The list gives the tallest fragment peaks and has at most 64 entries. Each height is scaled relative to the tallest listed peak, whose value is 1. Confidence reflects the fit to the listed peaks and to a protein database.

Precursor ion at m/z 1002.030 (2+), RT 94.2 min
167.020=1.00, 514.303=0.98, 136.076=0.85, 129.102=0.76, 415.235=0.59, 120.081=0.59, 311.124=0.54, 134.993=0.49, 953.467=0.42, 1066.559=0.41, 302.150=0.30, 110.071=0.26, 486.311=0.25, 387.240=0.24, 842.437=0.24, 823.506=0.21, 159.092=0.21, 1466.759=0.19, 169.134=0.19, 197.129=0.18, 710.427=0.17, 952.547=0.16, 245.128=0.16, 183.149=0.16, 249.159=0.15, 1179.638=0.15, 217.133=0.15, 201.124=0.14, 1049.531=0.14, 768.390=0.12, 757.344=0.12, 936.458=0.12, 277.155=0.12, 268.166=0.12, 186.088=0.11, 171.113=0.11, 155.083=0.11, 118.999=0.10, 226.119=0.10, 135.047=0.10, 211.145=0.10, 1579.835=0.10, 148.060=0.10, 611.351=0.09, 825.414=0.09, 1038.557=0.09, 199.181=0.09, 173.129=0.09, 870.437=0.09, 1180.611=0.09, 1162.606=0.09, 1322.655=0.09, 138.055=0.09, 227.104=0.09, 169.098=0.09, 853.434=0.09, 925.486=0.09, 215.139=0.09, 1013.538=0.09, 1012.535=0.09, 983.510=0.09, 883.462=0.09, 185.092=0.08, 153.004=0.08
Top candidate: PFGLVPVLENSQGQLIYE (prob. 0.99)
Chemical formula: C93H143N21O28 | Monoisotopic mass: 2002.0411 Da | Matched intensity: 42% | Bonds covered: 12 of 17 | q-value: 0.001 | Protein: Glutathione S-transferase omega-1 (GSTO1, P78417) | Organism: Homo sapiens | Precursor neutral mass: 2002.045 Da
Marked peaks:
120.08 → immonium F
136.08 → immonium Y
148.06 → y1+
217.13 → a2+
245.13 → b2+
302.15 → b3+
311.12 → y2+
387.24 → a4+
415.24 → b4+
486.31 → a5+
514.30 → b5+
611.35 → b6+
710.43 → b7+
823.51 → b8+
952.55 → b9+
1466.76 → b14+
1579.84 → b15+

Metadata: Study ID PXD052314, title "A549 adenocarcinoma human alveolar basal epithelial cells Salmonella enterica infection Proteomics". Species in the dataset: Escherichia coli and Homo sapiens. Sample details: strain: A549; material: cells. No protease was added before measurement. MS2 spectra: HCD, acquired on Orbitrap Exploris 480.